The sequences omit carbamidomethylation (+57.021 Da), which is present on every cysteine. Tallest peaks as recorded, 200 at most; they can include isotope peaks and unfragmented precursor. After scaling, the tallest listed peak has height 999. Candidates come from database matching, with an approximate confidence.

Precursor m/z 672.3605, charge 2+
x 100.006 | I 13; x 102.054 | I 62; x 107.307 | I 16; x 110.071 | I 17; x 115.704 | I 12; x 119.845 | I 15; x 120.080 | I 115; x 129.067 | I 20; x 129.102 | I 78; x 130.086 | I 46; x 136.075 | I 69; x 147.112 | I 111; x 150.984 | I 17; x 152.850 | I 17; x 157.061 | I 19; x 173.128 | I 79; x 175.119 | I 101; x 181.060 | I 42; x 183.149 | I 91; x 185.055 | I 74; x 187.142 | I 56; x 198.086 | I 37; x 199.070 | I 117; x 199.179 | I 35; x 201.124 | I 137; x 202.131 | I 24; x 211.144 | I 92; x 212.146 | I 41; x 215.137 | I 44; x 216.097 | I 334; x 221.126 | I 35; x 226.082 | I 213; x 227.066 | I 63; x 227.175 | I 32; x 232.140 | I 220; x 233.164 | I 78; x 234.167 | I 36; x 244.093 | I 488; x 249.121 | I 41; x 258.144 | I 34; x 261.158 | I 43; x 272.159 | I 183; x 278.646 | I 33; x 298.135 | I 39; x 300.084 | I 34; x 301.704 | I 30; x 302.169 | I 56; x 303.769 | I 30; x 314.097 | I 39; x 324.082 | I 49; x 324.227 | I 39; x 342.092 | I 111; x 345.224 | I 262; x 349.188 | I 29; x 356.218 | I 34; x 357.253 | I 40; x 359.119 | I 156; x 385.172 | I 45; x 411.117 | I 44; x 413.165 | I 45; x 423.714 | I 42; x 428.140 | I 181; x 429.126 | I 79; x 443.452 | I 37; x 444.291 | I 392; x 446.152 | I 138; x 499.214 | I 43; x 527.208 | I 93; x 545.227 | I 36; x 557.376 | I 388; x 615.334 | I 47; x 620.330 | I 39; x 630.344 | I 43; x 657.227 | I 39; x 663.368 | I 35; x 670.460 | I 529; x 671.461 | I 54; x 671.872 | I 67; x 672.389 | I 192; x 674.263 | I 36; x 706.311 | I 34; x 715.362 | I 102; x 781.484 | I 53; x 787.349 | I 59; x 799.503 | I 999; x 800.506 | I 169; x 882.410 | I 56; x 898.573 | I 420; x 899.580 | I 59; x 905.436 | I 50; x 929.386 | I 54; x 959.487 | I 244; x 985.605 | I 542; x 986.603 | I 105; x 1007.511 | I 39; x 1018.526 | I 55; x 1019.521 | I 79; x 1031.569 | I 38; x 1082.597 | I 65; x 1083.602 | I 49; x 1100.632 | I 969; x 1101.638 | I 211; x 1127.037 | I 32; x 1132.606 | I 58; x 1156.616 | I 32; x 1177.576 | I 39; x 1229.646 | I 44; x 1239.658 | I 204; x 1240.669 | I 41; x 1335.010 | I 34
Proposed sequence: NEDSVELLVLGR (prob. 0.99)
Mass error: -2.1 ppm
Explained intensity: 63%
Bond coverage: 10 of 11
Observed mass: 1342.706 Da
Stretches of unproven order: N1-E2
Annotation:
- y7, 799.503
- y10, 1100.632
- y9, 985.605
- y6, 670.460
- b2, 244.093
- y8, 898.573
- y4, 444.291
- y5, 557.376
- a2, 216.097
- y3, 345.224
- y2, 232.140
- b2-H2O, 226.082
- y10 iso1, 1101.638
- b4-H2O, 428.140
- y7 iso1, 800.506
- b3, 359.119
- b4, 446.152
- b3-NH3, 342.092
- y9 iso1, 986.603
- y1, 175.119
- b5-H2O, 527.208
- b4-NH3, 429.126
- b2-NH3, 227.066
- immonium E, 102.054
- y8 iso1, 899.580
- b7, 787.349
- y6 iso1, 671.461
- b6, 674.263
- internal-LL-CO, 199.179
- internal-ELL, 356.218
- internal-LL, 227.175

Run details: The sample: run type: standard. For these spectra the fragmentation method was HCD. The sample consists of synthetic peptides.